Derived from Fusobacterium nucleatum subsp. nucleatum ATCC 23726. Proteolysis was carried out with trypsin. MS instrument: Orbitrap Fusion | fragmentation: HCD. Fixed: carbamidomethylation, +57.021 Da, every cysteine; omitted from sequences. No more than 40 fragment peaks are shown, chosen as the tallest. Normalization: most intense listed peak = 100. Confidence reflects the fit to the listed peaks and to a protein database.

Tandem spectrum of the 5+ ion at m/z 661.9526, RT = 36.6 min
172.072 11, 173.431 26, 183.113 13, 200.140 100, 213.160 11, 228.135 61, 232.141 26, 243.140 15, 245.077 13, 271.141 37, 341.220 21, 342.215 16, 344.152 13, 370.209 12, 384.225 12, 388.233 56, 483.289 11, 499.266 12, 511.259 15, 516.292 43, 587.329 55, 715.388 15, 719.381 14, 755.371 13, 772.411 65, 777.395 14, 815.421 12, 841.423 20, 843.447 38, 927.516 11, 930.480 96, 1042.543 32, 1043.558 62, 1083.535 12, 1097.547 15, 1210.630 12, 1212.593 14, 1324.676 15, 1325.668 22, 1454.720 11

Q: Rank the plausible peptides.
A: NILEETKVDPANIDEVIVGNVLSAGQAQGVGR
How sure: near certain

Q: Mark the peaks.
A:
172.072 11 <internal GN>, 173.431 26 <unknown>, 183.113 13 <unknown>, 200.140 100 <a2>, 213.160 11 <internal VI>, 228.135 61 <b2>, 232.141 26 <y2>, 243.140 15 <unknown>, 245.077 13 <internal DE>, 271.141 37 <internal VGN>, 341.220 21 <b3>, 342.215 16 <unknown>, 344.152 13 <unknown>, 370.209 12 <internal VGNV>, 384.225 12 <internal IVGN>, 388.233 56 <y4>, 483.289 11 <unknown>, 499.266 12 <y5-NH3>, 511.259 15 <unknown>, 516.292 43 <y5>, 587.329 55 <y6>, 715.388 15 <y7>, 719.381 14 <b13(2+)>, 755.371 13 <unknown>, 772.411 65 <y8>, 777.395 14 <unknown>, 815.421 12 <unknown>, 841.423 20 <b15(2+)>, 843.447 38 <y9>, 927.516 11 <b8>, 930.480 96 <y10>, 1042.543 32 <b9>, 1043.558 62 <y11>, 1083.535 12 <unknown>, 1097.547 15 <unknown>, 1210.630 12 <b11>, 1212.593 14 <unknown>, 1324.676 15 <b12>, 1325.668 22 <b12 iso1>, 1454.720 11 <unknown>

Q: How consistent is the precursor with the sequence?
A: Theoretical m/z = 661.9525, thus error = +0.1 ppm.

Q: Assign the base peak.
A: m/z 200.140, ion a2, the first 2 residues (NI), charge 1+, minus CO.

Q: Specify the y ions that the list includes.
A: y2, y4, y5, y6, y7, y8, y9, y10 and y11.

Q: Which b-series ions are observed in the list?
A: b2, b3, b8, b9, b11, b12, b13 and b15.